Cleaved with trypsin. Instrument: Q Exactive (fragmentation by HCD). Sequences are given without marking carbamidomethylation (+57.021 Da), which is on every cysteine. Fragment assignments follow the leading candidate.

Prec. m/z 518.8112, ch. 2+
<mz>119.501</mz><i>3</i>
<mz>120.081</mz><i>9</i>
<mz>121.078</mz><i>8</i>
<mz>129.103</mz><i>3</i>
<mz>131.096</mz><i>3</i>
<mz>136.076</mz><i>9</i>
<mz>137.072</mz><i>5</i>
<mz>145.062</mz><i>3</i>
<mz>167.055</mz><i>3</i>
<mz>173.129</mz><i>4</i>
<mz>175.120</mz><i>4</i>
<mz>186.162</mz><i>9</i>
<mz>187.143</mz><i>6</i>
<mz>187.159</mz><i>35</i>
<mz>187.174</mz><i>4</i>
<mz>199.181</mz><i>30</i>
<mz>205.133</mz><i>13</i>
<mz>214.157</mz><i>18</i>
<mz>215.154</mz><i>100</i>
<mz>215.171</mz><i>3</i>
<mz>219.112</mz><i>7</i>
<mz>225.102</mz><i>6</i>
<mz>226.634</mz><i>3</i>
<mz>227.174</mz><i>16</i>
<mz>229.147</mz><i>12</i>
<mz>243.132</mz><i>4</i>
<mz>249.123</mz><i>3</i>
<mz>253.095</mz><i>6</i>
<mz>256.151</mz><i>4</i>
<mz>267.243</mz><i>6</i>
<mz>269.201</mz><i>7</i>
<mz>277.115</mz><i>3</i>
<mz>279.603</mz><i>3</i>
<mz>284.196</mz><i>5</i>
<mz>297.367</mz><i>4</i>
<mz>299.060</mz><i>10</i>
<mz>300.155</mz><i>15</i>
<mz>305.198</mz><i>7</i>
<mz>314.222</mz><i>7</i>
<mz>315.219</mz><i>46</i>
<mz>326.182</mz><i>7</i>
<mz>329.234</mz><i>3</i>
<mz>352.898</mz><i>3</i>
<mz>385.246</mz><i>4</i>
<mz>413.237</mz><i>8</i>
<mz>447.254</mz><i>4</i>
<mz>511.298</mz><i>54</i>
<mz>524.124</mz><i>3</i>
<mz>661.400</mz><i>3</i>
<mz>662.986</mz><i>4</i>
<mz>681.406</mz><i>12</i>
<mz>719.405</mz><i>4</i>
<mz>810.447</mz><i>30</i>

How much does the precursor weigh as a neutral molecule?
M = (m/z − 1.00728) × 2 = 1035.608 Da.

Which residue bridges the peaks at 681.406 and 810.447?
Between the peaks lies a gap of 129.041, matching glutamate (E), for which the residue mass is 129.043.

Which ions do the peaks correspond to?
y1 +R (175.120); y5 (511.298); y5(2+) (256.151); y7 +GL (681.406); y8 +E (810.447); b2 +IL (227.174); b4 +EG (413.237); y3-NH3 (326.182); a2 (199.181); a4 (385.246); internal LEG (300.155)

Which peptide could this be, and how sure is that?
1) ILEGLPAPAR - high

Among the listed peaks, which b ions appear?
b2 and b4.

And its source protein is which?
Uncharacterized protein (LOC112291350, A0A2K1JH71), residues 89 to 98 (shared; other genes: 1).